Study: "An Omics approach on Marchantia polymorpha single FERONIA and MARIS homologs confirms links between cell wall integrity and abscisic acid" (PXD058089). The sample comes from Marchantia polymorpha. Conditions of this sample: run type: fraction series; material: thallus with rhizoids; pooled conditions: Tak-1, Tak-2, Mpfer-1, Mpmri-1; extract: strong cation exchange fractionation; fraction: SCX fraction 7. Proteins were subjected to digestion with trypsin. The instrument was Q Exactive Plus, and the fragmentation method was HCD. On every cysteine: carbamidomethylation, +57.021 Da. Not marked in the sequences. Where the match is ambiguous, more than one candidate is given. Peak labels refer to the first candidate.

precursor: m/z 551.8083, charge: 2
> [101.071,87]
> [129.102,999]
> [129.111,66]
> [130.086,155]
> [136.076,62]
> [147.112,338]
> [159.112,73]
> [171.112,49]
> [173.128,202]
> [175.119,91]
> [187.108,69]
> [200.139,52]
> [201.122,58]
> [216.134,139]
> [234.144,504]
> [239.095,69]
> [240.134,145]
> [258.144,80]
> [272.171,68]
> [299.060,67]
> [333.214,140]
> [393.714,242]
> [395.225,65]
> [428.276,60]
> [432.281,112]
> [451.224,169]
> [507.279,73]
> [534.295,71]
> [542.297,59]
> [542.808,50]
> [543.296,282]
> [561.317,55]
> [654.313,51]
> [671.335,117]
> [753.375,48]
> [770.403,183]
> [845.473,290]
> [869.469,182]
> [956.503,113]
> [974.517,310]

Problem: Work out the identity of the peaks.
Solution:
y1 +K: 147.112
y2 +S: 234.144
y3 +V: 333.214
y4 +V: 432.281
y5 +E: 561.317
y8 +GNL: 845.473
y9 +E: 974.517
b2 +KE: 258.144
b5 +GNL: 542.297
b6 +E: 671.335
b7 +V: 770.403
b8 +V: 869.469
b9 +S: 956.503
y1-H2O: 129.102
y1-NH3: 130.086
y2-H2O: 216.134
b2-H2O: 240.134
b6-NH3: 654.313
b7-NH3: 753.375
precursor-H2O^2: 542.808
precursor-NH3^2: 543.296
int. VS-CO: 159.112
int. VS: 187.108

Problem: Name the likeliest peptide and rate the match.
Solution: KEGNLEVVSK
Confidence: high, 99%
Runners-up: none close

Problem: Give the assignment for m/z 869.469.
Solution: At m/z 869.469 the ion is b8, which denotes the first 8 residues (KEGNLEVV), charge 1+.

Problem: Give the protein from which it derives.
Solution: Uncharacterized protein (AXG93_1160s1010, A0A176VP44), residues 181 to 190.

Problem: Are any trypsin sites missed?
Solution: missed=1; after K1.